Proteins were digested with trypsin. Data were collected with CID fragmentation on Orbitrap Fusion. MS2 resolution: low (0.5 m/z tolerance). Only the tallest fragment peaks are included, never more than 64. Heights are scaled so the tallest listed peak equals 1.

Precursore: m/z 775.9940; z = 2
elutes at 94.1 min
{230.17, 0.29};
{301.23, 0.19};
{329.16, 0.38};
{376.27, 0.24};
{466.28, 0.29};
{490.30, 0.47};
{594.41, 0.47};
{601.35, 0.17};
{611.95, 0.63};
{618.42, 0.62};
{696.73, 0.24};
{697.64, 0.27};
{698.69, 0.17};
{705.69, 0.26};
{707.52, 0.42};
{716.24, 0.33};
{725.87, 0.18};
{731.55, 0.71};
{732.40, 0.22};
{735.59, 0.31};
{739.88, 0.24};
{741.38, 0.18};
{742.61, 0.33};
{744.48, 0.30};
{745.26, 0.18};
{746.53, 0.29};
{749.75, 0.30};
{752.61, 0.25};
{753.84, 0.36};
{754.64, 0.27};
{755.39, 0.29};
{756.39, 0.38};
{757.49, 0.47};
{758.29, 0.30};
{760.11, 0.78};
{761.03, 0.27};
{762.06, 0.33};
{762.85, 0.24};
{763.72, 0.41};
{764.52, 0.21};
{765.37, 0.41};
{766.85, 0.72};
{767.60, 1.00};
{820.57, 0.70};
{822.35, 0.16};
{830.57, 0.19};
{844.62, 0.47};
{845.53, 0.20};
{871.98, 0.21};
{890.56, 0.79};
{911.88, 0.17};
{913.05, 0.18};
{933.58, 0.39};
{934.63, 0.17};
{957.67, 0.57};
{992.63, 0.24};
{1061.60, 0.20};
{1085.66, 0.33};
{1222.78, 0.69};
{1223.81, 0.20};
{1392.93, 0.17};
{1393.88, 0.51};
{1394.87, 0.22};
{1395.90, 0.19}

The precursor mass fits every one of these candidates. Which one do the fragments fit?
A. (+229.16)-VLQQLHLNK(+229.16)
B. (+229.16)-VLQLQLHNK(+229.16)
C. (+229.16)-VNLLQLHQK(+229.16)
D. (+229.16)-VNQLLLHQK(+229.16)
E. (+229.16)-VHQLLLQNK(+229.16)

Best fit: E

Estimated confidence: 0.99
Fragment annotation: 376.27 y1+, 490.30 y2+, 618.42 y3+, 731.55 y4+, 844.62 y5+, 957.67 y6+, 1085.66 y7+, 1222.78 y8+, 611.95 y8++, 329.16 b1+, 466.28 b2+, 594.41 b3+, 707.52 b4+, 820.57 b5+, 933.58 b6+, 1061.60 b7+, 601.35 y3-NH3+, 301.23 a1+, 766.85 p-H2O++, 732.40 y4+ iso1, 845.53 y5+ iso1, 934.63 b6+ iso1, 1223.81 y8+ iso1